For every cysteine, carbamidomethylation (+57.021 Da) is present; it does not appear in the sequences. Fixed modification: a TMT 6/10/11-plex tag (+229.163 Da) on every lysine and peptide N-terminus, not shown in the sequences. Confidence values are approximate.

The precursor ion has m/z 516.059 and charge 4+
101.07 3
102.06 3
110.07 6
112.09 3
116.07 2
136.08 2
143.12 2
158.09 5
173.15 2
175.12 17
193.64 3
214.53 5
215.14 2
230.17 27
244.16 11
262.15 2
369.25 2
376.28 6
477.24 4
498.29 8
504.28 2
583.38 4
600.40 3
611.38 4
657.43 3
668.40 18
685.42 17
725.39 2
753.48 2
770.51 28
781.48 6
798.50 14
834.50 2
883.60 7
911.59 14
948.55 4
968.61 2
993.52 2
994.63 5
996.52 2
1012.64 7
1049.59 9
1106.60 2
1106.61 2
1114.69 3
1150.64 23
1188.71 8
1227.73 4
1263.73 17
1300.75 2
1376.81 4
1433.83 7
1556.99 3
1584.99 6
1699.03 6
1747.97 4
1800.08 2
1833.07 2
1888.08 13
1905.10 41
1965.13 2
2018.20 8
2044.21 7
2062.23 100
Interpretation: REIGILTTNKNTSR [very high]
Modifications: only the fixed ones | Molecular formula: C82[13C]8H159N25[15N]2O27 | Calculated monoisotopic mass: 2060.2108 Da | Share of listed intensity explained: 53% | Bond coverage: 12 of 13 | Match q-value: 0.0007 | Observed mass: 2060.207 Da | Stretches of unproven order: E2-I3
Annotated peaks:
- imm. E, 102.06
- imm. R-NH3, 112.09
- y1-NH3, 158.09
- y1, 175.12
- b1 2+, 193.64
- cleaved tag, 230.17
- y2, 262.15
- y4, 477.24
- b2-NH3, 498.29
- a3, 600.40
- b3-NH3, 611.38
- a4, 657.43
- b4-NH3, 668.40
- b4, 685.42
- a5, 770.51
- b5-NH3, 781.48
- b5, 798.50
- y5, 834.50
- a6, 883.60
- b6, 911.59
- y6, 948.55
- b7-H2O, 994.63
- b7, 1012.64
- y7, 1049.59
- y8, 1150.64
- b9, 1227.73
- y9, 1263.73
- y10, 1376.81
- y11, 1433.83
- a10, 1556.99
- b10, 1584.99
- b11, 1699.03
- b12, 1800.08

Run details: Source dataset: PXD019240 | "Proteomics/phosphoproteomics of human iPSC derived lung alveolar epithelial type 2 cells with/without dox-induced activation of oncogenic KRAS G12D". Taxon: Homo sapiens. Protease used: trypsin. Analysis was carried out on Q Exactive HF-X. The peak lists were processed by MaxQuant, which moves fragments of known charge to their 1+ m/z.